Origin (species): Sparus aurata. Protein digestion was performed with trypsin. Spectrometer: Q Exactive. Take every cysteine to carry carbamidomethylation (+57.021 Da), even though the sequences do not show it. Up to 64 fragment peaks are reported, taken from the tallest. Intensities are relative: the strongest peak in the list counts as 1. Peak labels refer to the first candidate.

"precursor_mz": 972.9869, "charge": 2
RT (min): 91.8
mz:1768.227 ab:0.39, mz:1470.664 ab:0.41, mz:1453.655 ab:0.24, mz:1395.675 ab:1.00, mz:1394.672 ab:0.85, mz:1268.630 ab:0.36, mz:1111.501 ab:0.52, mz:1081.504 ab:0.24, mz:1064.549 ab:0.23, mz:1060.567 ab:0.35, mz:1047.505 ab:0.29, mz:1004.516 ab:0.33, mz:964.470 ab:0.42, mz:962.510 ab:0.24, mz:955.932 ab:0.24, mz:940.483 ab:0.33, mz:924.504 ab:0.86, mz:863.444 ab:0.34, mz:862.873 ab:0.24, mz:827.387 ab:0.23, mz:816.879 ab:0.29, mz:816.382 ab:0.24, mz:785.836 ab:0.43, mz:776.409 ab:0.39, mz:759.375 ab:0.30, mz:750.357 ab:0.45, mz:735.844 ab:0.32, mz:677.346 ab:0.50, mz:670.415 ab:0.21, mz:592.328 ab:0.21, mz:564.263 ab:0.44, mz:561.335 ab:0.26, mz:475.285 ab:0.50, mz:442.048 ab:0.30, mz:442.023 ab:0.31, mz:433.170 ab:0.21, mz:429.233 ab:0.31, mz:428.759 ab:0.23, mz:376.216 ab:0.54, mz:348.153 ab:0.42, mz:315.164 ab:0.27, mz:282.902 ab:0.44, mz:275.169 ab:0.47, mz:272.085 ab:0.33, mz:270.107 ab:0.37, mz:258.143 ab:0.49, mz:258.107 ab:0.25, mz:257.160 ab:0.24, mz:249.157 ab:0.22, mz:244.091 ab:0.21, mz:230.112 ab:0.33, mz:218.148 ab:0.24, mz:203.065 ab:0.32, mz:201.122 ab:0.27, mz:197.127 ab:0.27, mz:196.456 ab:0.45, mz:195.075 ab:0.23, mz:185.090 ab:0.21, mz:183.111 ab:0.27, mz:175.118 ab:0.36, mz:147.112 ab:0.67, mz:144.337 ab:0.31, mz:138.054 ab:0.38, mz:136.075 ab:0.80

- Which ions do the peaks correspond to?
  147.112 is y_1; 376.216 is y_3; 677.346 is y_6; 475.285 is y_4; 258.143 is y_2-NH3; 275.169 is y_2; 750.357 is y_13-NH3 2+; 964.470 is prec-NH3 2+; 1470.664 is b_13; 776.409 is y_7; 1268.630 is b_11; 1004.516 is y_9; 735.844 is b_13 2+; 429.233 is b_4; 759.375 is y_7-NH3; 816.879 is y_14 2+ iso1; 201.122 is b_2; 183.111 is b_2-H2O; 257.160 is y_2-H2O; 1453.655 is b_13-NH3; 816.382 is y_14 2+; 827.387 is b_15-NH3 2+

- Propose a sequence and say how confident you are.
  LSLDFNNHEVVSDVTQK, 99%

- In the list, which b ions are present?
  b2, b4, b11 and b13.

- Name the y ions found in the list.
  y1, y2, y3, y4, y6, y7, y9 and y14.